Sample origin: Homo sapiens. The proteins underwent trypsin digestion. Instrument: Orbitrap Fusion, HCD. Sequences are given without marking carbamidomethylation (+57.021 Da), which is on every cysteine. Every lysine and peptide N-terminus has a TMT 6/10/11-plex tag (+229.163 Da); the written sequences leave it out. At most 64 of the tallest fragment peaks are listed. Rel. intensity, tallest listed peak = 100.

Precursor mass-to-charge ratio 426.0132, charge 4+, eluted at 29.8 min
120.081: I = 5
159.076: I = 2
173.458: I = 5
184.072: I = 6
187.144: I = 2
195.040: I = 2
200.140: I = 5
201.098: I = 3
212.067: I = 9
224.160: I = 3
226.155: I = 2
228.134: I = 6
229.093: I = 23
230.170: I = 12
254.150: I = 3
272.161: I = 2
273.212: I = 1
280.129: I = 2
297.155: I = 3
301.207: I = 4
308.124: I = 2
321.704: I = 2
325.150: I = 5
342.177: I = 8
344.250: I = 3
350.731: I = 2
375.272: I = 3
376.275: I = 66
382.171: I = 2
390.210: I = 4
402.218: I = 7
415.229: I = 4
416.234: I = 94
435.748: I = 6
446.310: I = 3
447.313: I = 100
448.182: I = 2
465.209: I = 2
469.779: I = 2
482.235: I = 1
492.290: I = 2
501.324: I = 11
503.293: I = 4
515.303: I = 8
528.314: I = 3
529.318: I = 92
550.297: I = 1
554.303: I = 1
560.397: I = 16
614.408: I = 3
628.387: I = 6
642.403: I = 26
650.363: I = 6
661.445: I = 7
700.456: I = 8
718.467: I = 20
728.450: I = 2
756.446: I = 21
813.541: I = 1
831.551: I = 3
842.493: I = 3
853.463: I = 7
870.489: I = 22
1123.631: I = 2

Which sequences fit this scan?
ADLINNLGTIAK
ID confidence: very strong

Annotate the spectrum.
159.076  internal-GT
200.140  internal-IN-CO
201.098  internal-NN-CO
224.160  y2++
228.134  internal-IN
229.093  internal-NN
230.170  cleaved tag
254.150  internal-LGT-H2O
272.161  internal-LGT
273.212  a1+
301.207  b1+
342.177  internal-INN
350.731  y5-H2O++
376.275  y1+
416.234  b2+
447.313  y2+
501.324  a3+
529.318  b3+
560.397  y3+
614.408  a4+
642.403  b4+
661.445  y4+
700.456  y5-H2O+
718.467  y5+
728.450  a5+
756.446  b5+
813.541  y6-H2O+
831.551  y6+
842.493  a6+
853.463  b6-NH3+
870.489  b6+
1123.631  b9-H2O+

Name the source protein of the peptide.
Heat shock protein HSP 90-alpha A2 (HSP90AA2P, Q14568), residues 101 to 112 (not unique: other genes encoding it, 3).

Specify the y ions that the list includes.
y1, y2, y3, y4, y5 and y6.

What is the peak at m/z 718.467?
m/z 718.467 corresponds to y5+, i.e. the last 5 residues (GTIAK), charge 1+.